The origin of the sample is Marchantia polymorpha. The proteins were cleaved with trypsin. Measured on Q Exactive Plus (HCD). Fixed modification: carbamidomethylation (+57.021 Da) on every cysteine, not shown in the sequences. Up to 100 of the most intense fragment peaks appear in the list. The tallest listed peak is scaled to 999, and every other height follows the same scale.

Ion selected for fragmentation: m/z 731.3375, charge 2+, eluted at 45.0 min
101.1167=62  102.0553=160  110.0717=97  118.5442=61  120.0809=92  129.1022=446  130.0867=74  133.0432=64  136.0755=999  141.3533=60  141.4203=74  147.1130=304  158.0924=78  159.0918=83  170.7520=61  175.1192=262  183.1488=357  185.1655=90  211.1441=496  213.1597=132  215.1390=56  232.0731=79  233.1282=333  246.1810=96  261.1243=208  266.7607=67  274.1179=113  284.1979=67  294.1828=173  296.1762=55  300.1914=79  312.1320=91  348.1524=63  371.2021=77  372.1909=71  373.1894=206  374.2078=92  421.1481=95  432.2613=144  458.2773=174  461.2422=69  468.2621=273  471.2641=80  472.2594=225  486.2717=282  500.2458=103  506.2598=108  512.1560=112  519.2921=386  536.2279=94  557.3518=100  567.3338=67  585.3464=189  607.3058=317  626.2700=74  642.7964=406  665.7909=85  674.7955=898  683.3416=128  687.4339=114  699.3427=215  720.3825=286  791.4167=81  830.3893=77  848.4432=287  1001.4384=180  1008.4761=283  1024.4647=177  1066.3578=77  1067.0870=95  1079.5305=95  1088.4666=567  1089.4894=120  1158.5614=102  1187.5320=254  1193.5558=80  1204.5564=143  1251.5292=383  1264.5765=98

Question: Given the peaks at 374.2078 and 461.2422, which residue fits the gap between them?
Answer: They sit 87.0344 apart, and that matches serine (S) (residue mass 87.0320).

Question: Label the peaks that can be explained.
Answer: y1 +K = 147.1130; y2 +F = 294.1828; y6 = 683.3416; y9 +GNM[Oxidation] = 1001.4384; y10 +S = 1088.4666; y11 +Y = 1251.5292; y11^2+ = 626.2700; y12^2+ +P = 674.7955; b2 +LP = 211.1441; b3 +Y = 374.2078; b4 +S = 461.2422; y1-H2O = 129.1022; y1-NH3 = 130.0867; y10-CH4SO = 1024.4647; y10-NH3^2+ = 536.2279; y11-CH4SO = 1187.5320; y12-CH4SO^2+ = 642.7964; y12-H2O^2+ = 665.7909; b5-H2O = 500.2458; a2 = 183.1488; precursor-CH4SO^2+ = 699.3427; imm(F) = 120.0809; imm(Y) = 136.0755

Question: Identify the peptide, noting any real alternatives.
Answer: LPYSGNM[Oxidation]NSSTFK
ID confidence: 99%
Not ruled out: none close

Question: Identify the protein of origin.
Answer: E3 ubiquitin-protein ligase (AXG93_3483s1160, A0A176WBV9), residues 1156 to 1168 (shared; other genes: 1).

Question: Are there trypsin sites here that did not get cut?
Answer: Zero missed sites.

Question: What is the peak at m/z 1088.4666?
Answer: That peak, m/z 1088.4666, is y10: the last 10 residues (SGNMNSSTFK), charge 1+.